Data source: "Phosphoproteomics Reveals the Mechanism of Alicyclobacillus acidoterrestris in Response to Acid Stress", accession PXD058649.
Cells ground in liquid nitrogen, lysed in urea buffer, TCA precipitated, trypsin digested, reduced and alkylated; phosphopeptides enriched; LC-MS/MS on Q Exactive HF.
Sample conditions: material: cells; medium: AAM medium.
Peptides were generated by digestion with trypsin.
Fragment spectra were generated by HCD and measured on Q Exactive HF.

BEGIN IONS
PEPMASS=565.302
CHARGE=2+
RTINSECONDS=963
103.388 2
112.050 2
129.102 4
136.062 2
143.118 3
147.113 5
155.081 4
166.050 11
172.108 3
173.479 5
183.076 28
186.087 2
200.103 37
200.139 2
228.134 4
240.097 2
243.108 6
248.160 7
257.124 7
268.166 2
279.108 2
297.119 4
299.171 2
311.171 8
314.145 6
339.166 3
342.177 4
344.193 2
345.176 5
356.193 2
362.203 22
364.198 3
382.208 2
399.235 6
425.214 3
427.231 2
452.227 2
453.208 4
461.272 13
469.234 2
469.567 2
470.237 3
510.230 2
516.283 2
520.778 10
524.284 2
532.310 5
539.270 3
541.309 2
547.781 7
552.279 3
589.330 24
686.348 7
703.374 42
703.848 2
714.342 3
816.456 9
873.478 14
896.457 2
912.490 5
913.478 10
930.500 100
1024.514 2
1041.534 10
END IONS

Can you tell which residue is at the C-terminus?
Lysine, symbol K.

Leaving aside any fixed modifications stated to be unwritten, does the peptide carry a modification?
Negative.

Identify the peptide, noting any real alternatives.
AQGGINGAVNTK - high, 99%

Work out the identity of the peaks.
m/z 129.102: y1-H2O+
m/z 147.113: y1+
m/z 172.108: a2+
m/z 183.076: b2-NH3+
m/z 186.087: internal QG
m/z 200.103: b2+
m/z 200.139: internal IN-CO
m/z 228.134: internal IN
m/z 240.097: b3-NH3+
m/z 243.108: internal QGG
m/z 248.160: y2+
m/z 257.124: b3+
m/z 297.119: b4-NH3+
m/z 314.145: b4+
m/z 342.177: internal GGIN
m/z 344.193: y3-H2O+
m/z 345.176: y3-NH3+
m/z 356.193: internal QGGI
m/z 362.203: y3+
m/z 399.235: a5+
m/z 427.231: b5+
m/z 461.272: y4+
m/z 520.778: y11-H2O++
m/z 532.310: y5+
m/z 589.330: y6+
m/z 686.348: y7-NH3+
m/z 703.374: y7+
m/z 816.456: y8+
m/z 873.478: y9+
m/z 912.490: y10-H2O+
m/z 913.478: y10-NH3+
m/z 930.500: y10+
m/z 1041.534: y11-NH3+